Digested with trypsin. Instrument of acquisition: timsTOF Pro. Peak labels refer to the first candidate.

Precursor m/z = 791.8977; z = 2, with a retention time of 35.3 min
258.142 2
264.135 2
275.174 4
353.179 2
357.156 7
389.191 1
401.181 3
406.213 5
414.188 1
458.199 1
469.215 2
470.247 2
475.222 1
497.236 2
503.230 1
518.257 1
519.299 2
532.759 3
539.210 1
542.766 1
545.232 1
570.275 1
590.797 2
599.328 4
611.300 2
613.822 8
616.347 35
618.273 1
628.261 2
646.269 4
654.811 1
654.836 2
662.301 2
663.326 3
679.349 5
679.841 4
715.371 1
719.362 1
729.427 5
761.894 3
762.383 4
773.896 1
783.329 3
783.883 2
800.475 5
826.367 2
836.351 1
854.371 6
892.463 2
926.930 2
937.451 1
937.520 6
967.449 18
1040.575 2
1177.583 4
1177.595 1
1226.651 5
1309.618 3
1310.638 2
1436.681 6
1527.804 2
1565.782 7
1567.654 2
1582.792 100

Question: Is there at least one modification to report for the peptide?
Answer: No, there is none to report.

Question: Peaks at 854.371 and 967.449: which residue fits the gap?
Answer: Spacing 113.078 -> leucine or isoleucine (L/I), residue mass 113.084.

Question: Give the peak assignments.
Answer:
275.174,y2 +QK
406.213,y3 +M
519.299,y4 +L
616.347,y5 +P
729.427,y6 +L
800.475,y7 +A
937.520,y8 +H
1226.651,y11 +GMT
613.822,y11^2+
679.349,y12^2+ +M
357.156,b4
414.188,b5 +G
646.269,b7 +MT
783.329,b8 +H
854.371,b9 +A
967.449,b10 +L
532.759,b11^2+ +P
1177.583,b12 +L
654.811,b13^2+ +M
1436.681,b14 +Q
258.142,y2-NH3
389.191,y3-NH3
599.328,y5-NH3
628.261,b7-H2O
836.351,b9-H2O
475.222,b10-H2O^2+
618.273,a7
826.367,a9
1582.792,precursor
470.247,int(PLMQ)

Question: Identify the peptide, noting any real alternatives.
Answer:
1. GPAMGMTHALPLMQK [99%]

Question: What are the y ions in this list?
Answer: y2, y3, y4, y5, y6, y7, y8, y11 and y12.

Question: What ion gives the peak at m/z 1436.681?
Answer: The ion at m/z 1436.681 is b14, corresponding to the first 14 residues (GPAMGMTHALPLMQ), charge 1+.

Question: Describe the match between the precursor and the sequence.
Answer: Theoretical m/z = 791.8988, thus error = -1.3 ppm.